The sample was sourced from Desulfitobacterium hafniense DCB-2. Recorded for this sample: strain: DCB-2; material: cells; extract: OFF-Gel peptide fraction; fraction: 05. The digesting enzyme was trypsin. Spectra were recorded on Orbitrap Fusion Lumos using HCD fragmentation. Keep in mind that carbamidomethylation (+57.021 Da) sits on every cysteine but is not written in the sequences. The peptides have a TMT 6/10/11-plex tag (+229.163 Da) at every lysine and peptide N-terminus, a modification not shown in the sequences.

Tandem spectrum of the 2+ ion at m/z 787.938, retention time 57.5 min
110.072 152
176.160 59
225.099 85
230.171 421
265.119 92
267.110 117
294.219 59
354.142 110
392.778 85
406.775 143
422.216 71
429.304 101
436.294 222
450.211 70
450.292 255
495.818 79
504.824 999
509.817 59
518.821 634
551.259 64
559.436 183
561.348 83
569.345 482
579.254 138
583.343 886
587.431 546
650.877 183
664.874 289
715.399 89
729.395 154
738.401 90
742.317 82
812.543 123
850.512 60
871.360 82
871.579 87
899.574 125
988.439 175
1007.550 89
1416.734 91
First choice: KPQSHEYEV
Match confidence: 0.99
Modifications: only the fixed ones
Elemental formula: C65[13C]8H113N15[15N]2O21
Calculated monoisotopic mass: 1573.8506 Da
Cleavages seen: 7 of 8
Protein: Hydrogenase, Fe-only (Dhaf_4621, B8FXM1)
Observed mass: 1573.861 Da
Stretches of unproven order: P2-Q3
Fragment assignments:
110.072 152 H immonium
176.160 59 unassigned
225.099 85 int(SH)
230.171 421 intact tag
265.119 92 unassigned
267.110 117 int(HE)
294.219 59 unassigned
354.142 110 int(SHE)
392.778 85 unassigned
406.775 143 unassigned
422.216 71 unassigned
429.304 101 unassigned
436.294 222 unassigned
450.211 70 int(PQSH)
450.292 255 b4^2+
495.818 79 unassigned
504.824 999 unassigned
509.817 59 b5-H2O^2+
518.821 634 b5^2+
551.259 64 unassigned
559.436 183 a1
561.348 83 unassigned
569.345 482 unassigned
579.254 138 int(PQSHE)
583.343 886 b6^2+
587.431 546 b1
650.877 183 unassigned
664.874 289 b7^2+
715.399 89 unassigned
729.395 154 b8^2+
738.401 90 unassigned
742.317 82 int(PQSHEY)
812.543 123 b3
850.512 60 unassigned
871.360 82 unassigned
871.579 87 a4
899.574 125 b4
988.439 175 y8
1007.550 89 unassigned
1416.734 91 unassigned